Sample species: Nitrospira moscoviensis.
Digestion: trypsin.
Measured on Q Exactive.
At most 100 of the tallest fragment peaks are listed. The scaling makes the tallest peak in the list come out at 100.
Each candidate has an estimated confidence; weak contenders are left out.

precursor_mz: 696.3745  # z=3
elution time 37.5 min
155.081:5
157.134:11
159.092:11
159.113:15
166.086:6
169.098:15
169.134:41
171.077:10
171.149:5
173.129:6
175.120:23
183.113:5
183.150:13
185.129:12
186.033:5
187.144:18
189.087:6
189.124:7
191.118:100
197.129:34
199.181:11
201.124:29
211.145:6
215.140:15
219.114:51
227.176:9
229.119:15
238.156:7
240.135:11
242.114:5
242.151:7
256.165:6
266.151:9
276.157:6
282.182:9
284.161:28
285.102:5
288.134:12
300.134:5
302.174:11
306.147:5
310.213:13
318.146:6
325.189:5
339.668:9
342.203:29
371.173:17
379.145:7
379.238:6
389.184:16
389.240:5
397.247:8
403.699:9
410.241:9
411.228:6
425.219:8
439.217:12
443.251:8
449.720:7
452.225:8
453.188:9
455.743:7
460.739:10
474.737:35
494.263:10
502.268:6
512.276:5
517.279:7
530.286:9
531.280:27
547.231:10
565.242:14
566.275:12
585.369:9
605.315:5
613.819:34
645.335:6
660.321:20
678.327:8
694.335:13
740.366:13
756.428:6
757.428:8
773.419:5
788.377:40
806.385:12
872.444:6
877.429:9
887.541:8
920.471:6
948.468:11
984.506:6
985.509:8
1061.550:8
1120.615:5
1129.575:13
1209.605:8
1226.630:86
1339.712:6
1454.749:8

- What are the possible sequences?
  AFSTILDIPGSLNRDHALF (0.99)

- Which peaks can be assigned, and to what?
  a2 191.118, y11 1226.630, b2 219.114, y11++ 613.819, internal-ILD 342.203, internal-STI-H2O 284.161, b4-H2O 389.184, y10 1129.575, b3-H2O 288.134, internal-STI 302.174, y11-NH3 1209.605, y13 1454.749, y8 985.509, internal-TILD 443.251, y1 166.086, y12 1339.712, y7 872.444, b5-H2O 502.268, y11-NH3++ 605.315, b3 306.147, internal-PGS 242.114